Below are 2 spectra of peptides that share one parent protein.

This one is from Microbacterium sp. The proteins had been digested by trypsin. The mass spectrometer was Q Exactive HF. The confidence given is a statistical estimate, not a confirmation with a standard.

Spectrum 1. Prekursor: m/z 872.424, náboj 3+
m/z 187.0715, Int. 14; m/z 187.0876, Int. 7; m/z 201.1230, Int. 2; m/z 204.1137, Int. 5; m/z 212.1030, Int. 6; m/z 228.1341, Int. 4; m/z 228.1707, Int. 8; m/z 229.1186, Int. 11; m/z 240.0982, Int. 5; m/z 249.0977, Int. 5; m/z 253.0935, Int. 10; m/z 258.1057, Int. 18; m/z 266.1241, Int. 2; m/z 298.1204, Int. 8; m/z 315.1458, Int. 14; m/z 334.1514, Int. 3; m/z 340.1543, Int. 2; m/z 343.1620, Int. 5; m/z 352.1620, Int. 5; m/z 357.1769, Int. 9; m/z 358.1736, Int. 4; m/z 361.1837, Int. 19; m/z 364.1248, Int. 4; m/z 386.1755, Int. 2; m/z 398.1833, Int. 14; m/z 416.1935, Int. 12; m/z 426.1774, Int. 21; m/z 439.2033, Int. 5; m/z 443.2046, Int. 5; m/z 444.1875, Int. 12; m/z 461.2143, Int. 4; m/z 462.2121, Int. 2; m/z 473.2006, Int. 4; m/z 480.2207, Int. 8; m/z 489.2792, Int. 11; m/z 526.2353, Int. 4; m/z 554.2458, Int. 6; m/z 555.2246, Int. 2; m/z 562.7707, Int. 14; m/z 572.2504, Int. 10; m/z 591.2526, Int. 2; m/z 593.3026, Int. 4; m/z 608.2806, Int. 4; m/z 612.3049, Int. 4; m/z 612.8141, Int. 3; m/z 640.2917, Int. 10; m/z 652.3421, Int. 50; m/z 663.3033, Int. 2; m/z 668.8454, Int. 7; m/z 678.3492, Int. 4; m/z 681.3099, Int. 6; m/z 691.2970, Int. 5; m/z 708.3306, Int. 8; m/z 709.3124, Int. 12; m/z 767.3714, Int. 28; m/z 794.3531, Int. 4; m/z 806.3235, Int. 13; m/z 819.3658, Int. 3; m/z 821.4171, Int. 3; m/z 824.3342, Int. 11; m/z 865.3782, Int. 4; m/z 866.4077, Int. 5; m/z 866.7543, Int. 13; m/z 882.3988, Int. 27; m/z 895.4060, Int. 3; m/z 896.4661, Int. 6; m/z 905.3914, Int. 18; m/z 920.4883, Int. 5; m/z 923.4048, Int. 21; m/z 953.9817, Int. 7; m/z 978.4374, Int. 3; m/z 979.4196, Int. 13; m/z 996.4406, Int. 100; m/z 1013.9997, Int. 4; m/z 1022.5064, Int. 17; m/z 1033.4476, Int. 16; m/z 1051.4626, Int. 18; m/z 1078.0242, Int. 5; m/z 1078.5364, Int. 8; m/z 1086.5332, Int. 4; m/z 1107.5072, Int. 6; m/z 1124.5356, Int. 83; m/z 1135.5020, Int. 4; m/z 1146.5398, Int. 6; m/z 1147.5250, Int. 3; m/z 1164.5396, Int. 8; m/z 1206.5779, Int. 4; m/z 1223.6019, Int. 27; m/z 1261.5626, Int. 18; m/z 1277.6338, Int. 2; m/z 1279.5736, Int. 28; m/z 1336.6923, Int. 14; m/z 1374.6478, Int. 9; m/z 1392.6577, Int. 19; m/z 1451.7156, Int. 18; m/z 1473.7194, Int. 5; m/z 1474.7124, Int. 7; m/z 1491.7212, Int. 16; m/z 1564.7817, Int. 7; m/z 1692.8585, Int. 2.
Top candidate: EGAWQHDVQIDLVKNDDYKGER, probability 0.99
Fragment assignments:
187.0715: b2
201.1230: int. ID-CO
228.1341: int. VQ
228.1707: int. VK
229.1186: int. ID
240.0982: b3-H2O
253.0935: int. HD
258.1057: b3
266.1241: int. QH
315.1458: int. WQ
343.1620: int. DVQ
352.1620: int. HDV
357.1769: int. QID
358.1736: int. KND
361.1837: y3
416.1935: a4
426.1774: b4-H2O
443.2046: int. GAWQ
444.1875: b4
473.2006: int. KNDD
480.2207: int. QHDV
489.2792: y4
526.2353: b9(2+)
555.2246: b5-NH3
562.7707: y9(2+)
572.2504: b5
612.3049: y10(2+)
640.2917: b11(2+)
652.3421: y5
668.8454: y11(2+)
681.3099: a6
691.2970: b6-H2O
709.3124: b6
767.3714: y6
806.3235: b7-H2O
824.3342: b7
865.3782: y7-NH3
866.7543: precursor-NH3(3+)
882.3988: y7
895.4060: a8
896.4661: y15(2+)
905.3914: b8-H2O
923.4048: b8
953.9817: y16(2+)
978.4374: y8-H2O
979.4196: y8-NH3
996.4406: y8
1013.9997: y17-NH3(2+)
1022.5064: y17(2+)
1033.4476: b9-H2O
1051.4626: b9
1078.0242: y18-NH3(2+)
1086.5332: y18(2+)
1107.5072: y9-NH3
1124.5356: y9
1146.5398: b10-H2O
1147.5250: b10-NH3
1164.5396: b10
1206.5779: y10-NH3
1223.6019: y10
1261.5626: b11-H2O
1279.5736: b11
1336.6923: y11
1374.6478: b12-H2O
1392.6577: b12
1451.7156: y12
1473.7194: b13-H2O
1474.7124: b13-NH3
1491.7212: b13
1692.8585: y14

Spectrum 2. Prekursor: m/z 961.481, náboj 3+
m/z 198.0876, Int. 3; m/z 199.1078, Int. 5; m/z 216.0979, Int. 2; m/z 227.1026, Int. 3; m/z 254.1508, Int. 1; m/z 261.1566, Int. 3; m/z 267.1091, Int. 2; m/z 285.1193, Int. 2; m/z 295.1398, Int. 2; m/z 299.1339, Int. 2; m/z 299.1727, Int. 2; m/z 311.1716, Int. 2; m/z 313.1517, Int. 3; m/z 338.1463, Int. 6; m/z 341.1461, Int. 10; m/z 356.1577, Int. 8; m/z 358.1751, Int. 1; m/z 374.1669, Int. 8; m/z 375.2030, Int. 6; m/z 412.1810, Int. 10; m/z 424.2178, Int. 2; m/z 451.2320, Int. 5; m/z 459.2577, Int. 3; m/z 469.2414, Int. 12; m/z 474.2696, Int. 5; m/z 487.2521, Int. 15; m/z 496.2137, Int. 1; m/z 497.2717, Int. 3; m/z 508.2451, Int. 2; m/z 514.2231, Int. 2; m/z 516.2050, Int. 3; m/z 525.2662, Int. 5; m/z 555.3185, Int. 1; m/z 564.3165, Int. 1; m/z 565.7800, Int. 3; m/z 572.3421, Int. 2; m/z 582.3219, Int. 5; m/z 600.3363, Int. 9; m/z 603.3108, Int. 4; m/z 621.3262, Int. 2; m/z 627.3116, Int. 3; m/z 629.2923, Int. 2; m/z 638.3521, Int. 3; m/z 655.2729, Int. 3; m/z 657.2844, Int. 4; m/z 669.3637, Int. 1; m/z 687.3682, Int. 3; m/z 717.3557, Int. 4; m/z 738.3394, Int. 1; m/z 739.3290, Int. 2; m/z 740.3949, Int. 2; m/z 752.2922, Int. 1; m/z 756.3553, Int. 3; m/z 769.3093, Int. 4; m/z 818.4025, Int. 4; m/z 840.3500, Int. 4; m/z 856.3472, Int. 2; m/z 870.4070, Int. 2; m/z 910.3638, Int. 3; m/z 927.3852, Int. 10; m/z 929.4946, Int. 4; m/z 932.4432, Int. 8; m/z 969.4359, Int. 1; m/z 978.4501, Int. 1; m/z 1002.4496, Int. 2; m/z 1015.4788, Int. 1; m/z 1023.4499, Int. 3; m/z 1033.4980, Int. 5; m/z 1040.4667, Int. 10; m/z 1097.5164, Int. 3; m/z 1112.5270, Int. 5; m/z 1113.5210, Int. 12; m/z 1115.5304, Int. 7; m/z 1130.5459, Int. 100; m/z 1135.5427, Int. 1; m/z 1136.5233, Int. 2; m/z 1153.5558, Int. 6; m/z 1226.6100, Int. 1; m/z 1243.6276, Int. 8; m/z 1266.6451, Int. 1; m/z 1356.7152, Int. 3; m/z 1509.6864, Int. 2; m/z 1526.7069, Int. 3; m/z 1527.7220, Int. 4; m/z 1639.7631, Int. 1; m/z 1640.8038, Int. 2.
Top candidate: GSASAIISANGGEPENALIPTNTNEVNGGK, probability 0.99
Fragment assignments:
198.0876: b3-H2O
199.1078: int. PT
216.0979: b3
227.1026: int. EP
261.1566: y3
285.1193: b4-H2O
295.1398: int. PTN-H2O
299.1727: int. NAL
313.1517: int. PTN
341.1461: int. PEN
356.1577: b5-H2O
358.1751: y4-NH3
374.1669: b5
375.2030: y4
412.1810: int. PENA
459.2577: a6
469.2414: b6-H2O
474.2696: y5
487.2521: b6
508.2451: y10-H2O(2+)
525.2662: int. PENAL
565.7800: y11(2+)
572.3421: a7
582.3219: b7-H2O
600.3363: b7
603.3108: y6
638.3521: int. PENALI
657.2844: int. PTNTNE
669.3637: b8-H2O
687.3682: b8
717.3557: y7
740.3949: b9-H2O
818.4025: y8
932.4432: y9
1015.4788: y10-H2O
1033.4980: y10
1097.5164: b13-H2O
1112.5270: y11-H2O
1113.5210: y11-NH3
1115.5304: b13
1130.5459: y11
1226.6100: y12-NH3
1243.6276: y12
1356.7152: y13
1509.6864: b17-NH3
1526.7069: b17
1527.7220: b17 M+1

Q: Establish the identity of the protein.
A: ABC transporter substrate-binding protein (MLI01_17770, A0A4Y4B843, Microbacterium maritypicum).

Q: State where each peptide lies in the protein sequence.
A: GSASAIISANGGEPENALIPTNTNEVNGGK (37-66), EGAWQHDVQIDLVKNDDYKGER (216-237).

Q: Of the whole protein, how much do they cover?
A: In residues: 52 of 547, or 10%.